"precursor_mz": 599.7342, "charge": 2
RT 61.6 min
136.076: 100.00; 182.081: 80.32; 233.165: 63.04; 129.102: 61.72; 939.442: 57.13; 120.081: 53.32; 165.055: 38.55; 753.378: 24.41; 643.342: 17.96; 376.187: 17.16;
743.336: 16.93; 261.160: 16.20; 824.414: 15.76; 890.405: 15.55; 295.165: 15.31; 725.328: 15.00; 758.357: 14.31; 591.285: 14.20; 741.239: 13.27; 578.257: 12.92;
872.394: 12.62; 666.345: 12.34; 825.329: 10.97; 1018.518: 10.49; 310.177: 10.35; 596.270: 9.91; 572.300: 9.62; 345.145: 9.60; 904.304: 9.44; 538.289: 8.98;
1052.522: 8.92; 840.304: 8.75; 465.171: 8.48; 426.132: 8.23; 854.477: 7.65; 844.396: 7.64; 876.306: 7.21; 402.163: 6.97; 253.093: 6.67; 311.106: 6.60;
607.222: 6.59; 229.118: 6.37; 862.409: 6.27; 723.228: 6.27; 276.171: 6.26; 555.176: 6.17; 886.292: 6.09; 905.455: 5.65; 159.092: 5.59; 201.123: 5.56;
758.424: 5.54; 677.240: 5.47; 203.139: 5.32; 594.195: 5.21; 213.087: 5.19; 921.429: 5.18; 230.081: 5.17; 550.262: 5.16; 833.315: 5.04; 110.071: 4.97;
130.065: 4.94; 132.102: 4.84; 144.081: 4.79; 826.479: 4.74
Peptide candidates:
#1 YM[Oxidation]DEEGYLY - 0.99
Theoretical neutral mass: 1197.4536 Da | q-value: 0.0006 | Organism: Homo sapiens | Order not fixed by the main ion series: Y1-M2, E5-G6
Matched peaks:
136.076: 100.00 [immonium Y]; 182.081: 80.32 [y1]; 233.165: 63.04 [?]; 129.102: 61.72 [?]; 939.442: 57.13 [?]; 120.081: 53.32 [?]; 165.055: 38.55 [?]; 753.378: 24.41 [?]; 643.342: 17.96 [?]; 376.187: 17.16 [?];
743.336: 16.93 [?]; 261.160: 16.20 [?]; 824.414: 15.76 [?]; 890.405: 15.55 [?]; 295.165: 15.31 [y2]; 725.328: 15.00 [?]; 758.357: 14.31 [?]; 591.285: 14.20 [?]; 741.239: 13.27 [b6]; 578.257: 12.92 [?];
872.394: 12.62 [?]; 666.345: 12.34 [?]; 825.329: 10.97 [?]; 1018.518: 10.49 [?]; 310.177: 10.35 [?]; 596.270: 9.91 [?]; 572.300: 9.62 [?]; 345.145: 9.60 [?]; 904.304: 9.44 [b7]; 538.289: 8.98 [?];
1052.522: 8.92 [?]; 840.304: 8.75 [b7-CH4SO]; 465.171: 8.48 [?]; 426.132: 8.23 [b3]; 854.477: 7.65 [?]; 844.396: 7.64 [?]; 876.306: 7.21 [a7]; 402.163: 6.97 [?]; 253.093: 6.67 [?]; 311.106: 6.60 [b2];
607.222: 6.59 [?]; 229.118: 6.37 [?]; 862.409: 6.27 [?]; 723.228: 6.27 [b6-H2O]; 276.171: 6.26 [?]; 555.176: 6.17 [b4]; 886.292: 6.09 [b7-H2O]; 905.455: 5.65 [?]; 159.092: 5.59 [?]; 201.123: 5.56 [?];
758.424: 5.54 [?]; 677.240: 5.47 [b6-CH4SO]; 203.139: 5.32 [?]; 594.195: 5.21 [?]; 213.087: 5.19 [?]; 921.429: 5.18 [?]; 230.081: 5.17 [?]; 550.262: 5.16 [?]; 833.315: 5.04 [?]; 110.071: 4.97 [?];
130.065: 4.94 [?]; 132.102: 4.84 [?]; 144.081: 4.79 [?]; 826.479: 4.74 [?]
Probable co-eluting peptide: FLDASGAKLDY [z=2] - b2 261.160, b3 376.187, y4 538.289, y6 666.345, y7 753.378, y8 824.414, y9 939.442, b10 1018.518, y10 1052.522

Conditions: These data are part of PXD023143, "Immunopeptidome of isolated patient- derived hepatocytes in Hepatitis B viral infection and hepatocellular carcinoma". Species sampled: Homo sapiens. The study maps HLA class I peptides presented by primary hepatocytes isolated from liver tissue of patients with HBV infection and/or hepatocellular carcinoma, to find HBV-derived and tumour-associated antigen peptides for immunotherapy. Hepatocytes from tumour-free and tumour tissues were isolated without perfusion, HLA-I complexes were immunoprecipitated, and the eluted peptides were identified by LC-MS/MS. Conditions of this sample: extract: HLA-I bound peptides (immunoprecipitation). Protease treatment was omitted before the peptides were measured. The measurements used Orbitrap Fusion Lumos as the mass spectrometer and HCD for fragmentation.